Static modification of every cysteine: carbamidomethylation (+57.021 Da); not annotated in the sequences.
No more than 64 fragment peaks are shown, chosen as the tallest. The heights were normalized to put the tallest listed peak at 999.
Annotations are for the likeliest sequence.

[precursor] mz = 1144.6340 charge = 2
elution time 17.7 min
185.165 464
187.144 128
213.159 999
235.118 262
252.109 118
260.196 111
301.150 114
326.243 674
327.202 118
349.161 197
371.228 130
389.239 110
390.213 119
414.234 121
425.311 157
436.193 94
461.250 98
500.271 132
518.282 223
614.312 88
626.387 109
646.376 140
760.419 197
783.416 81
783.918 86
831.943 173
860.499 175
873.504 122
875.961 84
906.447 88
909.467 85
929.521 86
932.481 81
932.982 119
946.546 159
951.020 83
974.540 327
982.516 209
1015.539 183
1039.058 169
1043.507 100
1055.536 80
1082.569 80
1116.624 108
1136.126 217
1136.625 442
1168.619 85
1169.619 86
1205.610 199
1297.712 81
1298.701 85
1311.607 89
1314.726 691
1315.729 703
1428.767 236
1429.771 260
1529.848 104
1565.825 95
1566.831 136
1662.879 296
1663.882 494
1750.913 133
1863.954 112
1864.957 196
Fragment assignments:
m/z 260.196: y2
m/z 389.239: y3
m/z 518.282: y4
m/z 646.376: y5
m/z 760.419: y6
m/z 873.504: y7
m/z 1116.624: y10
m/z 1314.726: y12
m/z 1428.767: y13
m/z 1565.825: y14
m/z 783.416: y14++
m/z 1662.879: y15
m/z 831.943: y15++
m/z 1863.954: y17
m/z 932.481: y17++
m/z 213.159: b2
m/z 326.243: b3
m/z 425.311: b4
m/z 626.387: b6
m/z 860.499: b8
m/z 974.540: b9
m/z 371.228: y3-H2O
m/z 500.271: y4-H2O
m/z 185.165: a2
m/z 946.546: a9
m/z 1136.126: parent-NH3++
m/z 235.118: int PH
m/z 252.109: int HN
m/z 301.150: int VNS
m/z 327.202: int IVN
m/z 349.161: int PHN
m/z 414.234: int IVNS
m/z 436.193: int NSPH
m/z 783.918: y14++ isotope
m/z 932.982: y17++ isotope
m/z 1136.625: parent-NH3++ isotope
m/z 1315.729: y12 isotope
m/z 1429.771: y13 isotope
m/z 1566.831: y14 isotope
m/z 1663.882: y15 isotope
m/z 1864.957: y17 isotope
First choice: VIIVNSPHNPTGSVLNKEELK
Confidence in the match: confident, 99%
PTMs: none; Formula: C101H170N28O32; Precursor mass error: -0.1 ppm; Explained intensity: 79%; Bonds covered: 14 of 20; Order not shown by the fragments: V1-I2, N5-S6, P10-T11, G12-V14, L20-K21

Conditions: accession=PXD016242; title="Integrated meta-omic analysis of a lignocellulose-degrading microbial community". The sample: organism: SEM1b microbial consortium (Ruminiclostridium thermocellum, Coprothermobacter proteolyticus, Methanothermobacter thermautotrophicus and others); material: cells from culture; medium: spruce cellulose medium; time: 13 h. Proteolysis was carried out with trypsin. Mass spectrometer: Q Exactive. Fragmentation method: HCD.